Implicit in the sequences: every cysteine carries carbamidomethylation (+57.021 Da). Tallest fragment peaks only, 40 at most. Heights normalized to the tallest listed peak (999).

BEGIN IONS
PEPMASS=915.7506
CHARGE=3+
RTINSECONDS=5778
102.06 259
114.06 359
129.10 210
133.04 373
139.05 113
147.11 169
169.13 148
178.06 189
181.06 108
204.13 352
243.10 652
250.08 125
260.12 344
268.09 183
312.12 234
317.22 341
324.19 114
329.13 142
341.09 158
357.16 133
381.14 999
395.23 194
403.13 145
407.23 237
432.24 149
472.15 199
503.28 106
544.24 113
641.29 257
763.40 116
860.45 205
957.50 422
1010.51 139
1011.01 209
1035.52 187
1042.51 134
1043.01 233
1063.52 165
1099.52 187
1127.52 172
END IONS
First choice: [Acetyl]-AECCVPVCPRPM[Oxidation]CIPPPYADLGK [high, 99%]
Monoisotopic mass: 2744.2253 Da | Mass error: +1.7 ppm | Share of listed intensity explained: 55% | Cleavages seen: 12 of 22 | Organism: Mus musculus | Stretches of unproven order: C4-V5, P6-I14, P17-Y18
Ion assignments: y1 147.11; y2 204.13; y3 317.22; y4 432.24; y5 503.28; y7 763.40; y8 860.45; y9 957.50; y18 2+ 1042.51; b1 114.06; b2 243.10; b3 403.13; y1-H2O 129.10; y18-CH4SO 2+ 1010.51; int(CVP) 357.16; int(PPYAD) 544.24; int(PPPYAD) 641.29; immonium E 102.06; immonium C(cam) 133.04; y18-CH4SO 2+ isotope 1011.01; y18 2+ isotope 1043.01

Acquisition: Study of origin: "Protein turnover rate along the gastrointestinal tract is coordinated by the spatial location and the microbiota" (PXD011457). The sample was sourced from Mus musculus. The study measures protein turnover and expression of intestinal epithelial cell proteins in mice by in vivo stable isotope labelling over time. Five intestinal segments are compared, and germ-free mice are compared with conventionally raised mice. Proteolysis was carried out with trypsin. Ion dissociation was performed by HCD.